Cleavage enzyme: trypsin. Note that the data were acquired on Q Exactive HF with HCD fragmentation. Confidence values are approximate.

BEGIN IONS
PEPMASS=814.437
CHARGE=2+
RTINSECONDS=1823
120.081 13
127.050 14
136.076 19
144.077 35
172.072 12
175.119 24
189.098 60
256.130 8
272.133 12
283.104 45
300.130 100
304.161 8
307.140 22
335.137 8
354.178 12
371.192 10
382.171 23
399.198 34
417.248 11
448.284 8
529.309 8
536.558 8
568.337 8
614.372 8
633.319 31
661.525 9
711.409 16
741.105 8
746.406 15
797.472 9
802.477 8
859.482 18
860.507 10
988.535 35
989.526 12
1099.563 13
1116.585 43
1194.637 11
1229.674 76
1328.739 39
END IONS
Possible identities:
* [Carbamidomethyl]-NQVLQELISELER: 75%
Matched peaks: a(1) (144.08), b(1) (172.07), y(1) (175.12), a(2) (272.13), b(2)-NH3 (283.10), b(2) (300.13), y(2) (304.16), internal-LQE (371.19), b(3)-NH3 (382.17), b(3) (399.20), y(3) (417.25), y(5) (633.32), y(6) (746.41), y(7) (859.48), y(8) (988.54), y(9)-NH3 (1099.56), y(9) (1116.59), y(10) (1229.67), y(11) (1328.74)